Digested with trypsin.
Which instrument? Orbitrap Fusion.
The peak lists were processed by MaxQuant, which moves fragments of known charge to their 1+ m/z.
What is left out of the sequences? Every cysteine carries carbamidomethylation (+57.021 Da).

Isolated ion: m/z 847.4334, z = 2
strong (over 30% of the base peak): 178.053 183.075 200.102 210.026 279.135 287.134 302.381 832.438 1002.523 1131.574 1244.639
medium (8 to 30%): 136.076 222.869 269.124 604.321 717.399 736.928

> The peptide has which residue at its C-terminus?
R, that is, arginine.

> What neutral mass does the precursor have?
Subtract 1.00728 from the m/z and multiply the result by 2: 1692.852 Da.

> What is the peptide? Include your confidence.
AQSYIEGLDILANMR (0.99)

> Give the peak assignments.
604.321: y5
717.399: y6 +I
832.438: y7 +D
1002.523: y9 +GL
1131.574: y10 +E
200.102: b2 +AQ
287.134: b3 +S
183.075: b2-17
269.124: b3-18
136.076: Imm-Y

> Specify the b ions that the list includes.
b2 and b3.